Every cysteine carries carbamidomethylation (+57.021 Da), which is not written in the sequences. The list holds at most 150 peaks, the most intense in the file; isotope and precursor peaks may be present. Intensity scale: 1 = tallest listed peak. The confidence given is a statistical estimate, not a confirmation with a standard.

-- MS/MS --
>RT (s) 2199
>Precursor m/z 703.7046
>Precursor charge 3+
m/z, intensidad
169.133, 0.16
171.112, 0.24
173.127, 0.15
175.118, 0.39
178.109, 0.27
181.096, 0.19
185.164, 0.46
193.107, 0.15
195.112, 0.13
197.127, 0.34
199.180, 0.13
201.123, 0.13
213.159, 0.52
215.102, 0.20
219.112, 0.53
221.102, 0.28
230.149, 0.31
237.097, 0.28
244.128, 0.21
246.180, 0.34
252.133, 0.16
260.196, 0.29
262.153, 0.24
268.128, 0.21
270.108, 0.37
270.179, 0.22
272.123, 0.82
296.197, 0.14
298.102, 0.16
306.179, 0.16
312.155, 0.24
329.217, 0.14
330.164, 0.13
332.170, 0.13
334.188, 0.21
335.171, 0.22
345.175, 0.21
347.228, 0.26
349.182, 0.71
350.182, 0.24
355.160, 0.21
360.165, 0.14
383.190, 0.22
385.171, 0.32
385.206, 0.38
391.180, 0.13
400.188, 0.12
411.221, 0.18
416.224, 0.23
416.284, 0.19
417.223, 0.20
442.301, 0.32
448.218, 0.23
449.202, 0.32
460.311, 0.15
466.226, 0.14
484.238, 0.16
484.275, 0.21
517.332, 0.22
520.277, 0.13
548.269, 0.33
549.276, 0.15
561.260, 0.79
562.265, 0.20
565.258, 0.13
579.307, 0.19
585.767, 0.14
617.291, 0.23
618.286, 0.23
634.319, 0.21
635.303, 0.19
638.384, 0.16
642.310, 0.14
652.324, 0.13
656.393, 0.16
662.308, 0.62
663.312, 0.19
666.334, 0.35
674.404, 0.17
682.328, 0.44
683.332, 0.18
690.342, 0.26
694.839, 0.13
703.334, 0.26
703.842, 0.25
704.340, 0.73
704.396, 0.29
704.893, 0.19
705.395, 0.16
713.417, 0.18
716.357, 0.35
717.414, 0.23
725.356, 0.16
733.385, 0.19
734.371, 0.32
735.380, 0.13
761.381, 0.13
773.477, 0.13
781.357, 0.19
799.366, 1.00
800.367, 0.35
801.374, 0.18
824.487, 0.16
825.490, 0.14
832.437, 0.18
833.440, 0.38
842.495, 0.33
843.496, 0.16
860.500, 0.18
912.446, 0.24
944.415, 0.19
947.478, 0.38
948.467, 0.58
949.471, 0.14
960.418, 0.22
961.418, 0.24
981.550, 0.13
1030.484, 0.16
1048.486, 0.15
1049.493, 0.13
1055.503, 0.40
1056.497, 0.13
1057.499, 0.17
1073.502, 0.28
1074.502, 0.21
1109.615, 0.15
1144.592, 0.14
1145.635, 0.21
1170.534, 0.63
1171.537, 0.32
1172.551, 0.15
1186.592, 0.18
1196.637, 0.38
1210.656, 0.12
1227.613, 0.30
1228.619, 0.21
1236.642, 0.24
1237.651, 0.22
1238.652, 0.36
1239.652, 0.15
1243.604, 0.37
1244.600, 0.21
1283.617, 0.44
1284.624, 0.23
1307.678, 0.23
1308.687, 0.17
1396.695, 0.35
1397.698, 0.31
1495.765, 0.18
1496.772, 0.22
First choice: TKDGVIVLIDE(+14.02)IHTPDSSR (confidence 0.90)
Calculated mass: 2108.1113 Da | Mass error: -9.2 ppm | Cleavages seen: 14 of 18 | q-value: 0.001 | From protein: Phosphoribosylaminoimidazole-succinocarboxamide synthase (purC, A5FGB9) | Taxon: Flavobacterium johnsoniae | Stretches of unproven order: T1-K2, G4-I6, P15-D16
Ions assigned: 175.118 [y1] | 230.149 [b2] | 262.153 [y2] | 270.179 [internal GVI] | 272.123 [internal DGV] | 345.175 [b3] | 349.182 [y3] | 350.182 [y3 isotope] | 385.171 [b4-NH3] | 385.206 [internal DGVI] | 391.180 [y7-H2O²⁺] | 400.188 [y7²⁺] | 448.218 [y8-NH3²⁺] | 484.238 [b5-NH3] | 561.260 [y5] | 562.265 [y5 isotope] | 585.767 [y10²⁺] | 642.310 [y11²⁺] | 662.308 [y6] | 663.312 [y6 isotope] | 690.342 [y12-NH3²⁺] | 713.417 [b7] | 781.357 [y7-H2O] | 799.366 [y7] | 800.367 [y7 isotope] | 801.374 [y7 2nd isotope] | 912.446 [y8] | 1055.503 [y9] | 1056.497 [y9 isotope] | 1057.499 [y9 2nd isotope] | 1170.534 [y10] | 1171.537 [y10 isotope] | 1283.617 [y11] | 1284.624 [y11 isotope] | 1396.695 [y12] | 1397.698 [y12 isotope] | 1495.765 [y13] | 1496.772 [y13 isotope]

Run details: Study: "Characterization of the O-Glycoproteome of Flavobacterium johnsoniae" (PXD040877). Organism: Flavobacterium johnsoniae UW101. Sample conditions: strain: UW101; material: soluble fraction; extract: SDS-PAGE gel bands, trypsin digest. The digestion used trypsin. Spectra from Orbitrap Fusion Lumos.